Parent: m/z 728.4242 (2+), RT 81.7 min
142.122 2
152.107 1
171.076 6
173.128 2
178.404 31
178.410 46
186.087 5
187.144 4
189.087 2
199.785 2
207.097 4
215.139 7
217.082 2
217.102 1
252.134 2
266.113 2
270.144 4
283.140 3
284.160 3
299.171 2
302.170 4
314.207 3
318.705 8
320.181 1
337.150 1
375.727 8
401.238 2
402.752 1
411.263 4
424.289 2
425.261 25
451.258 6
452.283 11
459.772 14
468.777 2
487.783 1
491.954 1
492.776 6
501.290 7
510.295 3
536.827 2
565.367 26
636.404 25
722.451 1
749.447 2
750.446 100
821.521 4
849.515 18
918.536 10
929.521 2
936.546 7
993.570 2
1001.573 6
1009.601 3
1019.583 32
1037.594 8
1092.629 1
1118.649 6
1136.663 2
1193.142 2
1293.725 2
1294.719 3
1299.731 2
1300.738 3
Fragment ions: y2 +TS at 207.10 | y3 +L at 320.18 | b1 +(tmtpro)-F at 452.28 | b2 +L at 565.37 | b3 +A at 636.40 | b4 +N at 750.45 | b5 +V at 849.52 | b6 +S at 936.55 | b7 +T at 1037.59 | b8 +V at 1136.66 | y2-H2O at 189.09 | y3-H2O at 302.17 | y4-H2O at 401.24 | b6-H2O at 918.54 | b7-H2O at 1019.58 | b8-H2O at 1118.65 | a1 at 424.29 | a4 at 722.45 | a5 at 821.52 | a7 at 1009.60 | int. AN at 186.09 | int. LT-CO at 187.14 | int. LT at 215.14 | int. LAN at 299.17 | int. TVL at 314.21
Assignment: (tmtpro)-FLANVSTVLTS (confident)
Elemental formula: C60[13C]7H111N13[15N]2O20
Share of listed intensity explained: 57%
Bond coverage: 9 of 10
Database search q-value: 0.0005
From protein: Hemoglobin subunit alpha (HBA, P01966)
Residues: 129-139
Organism: Bos taurus
Peptide ends: one end was not made by the enzyme
Stretches of unproven order: T10-S11

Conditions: This sample is of Homo sapiens origin. Protease for the digest: trypsin. Instrument: Orbitrap Fusion Lumos, HCD.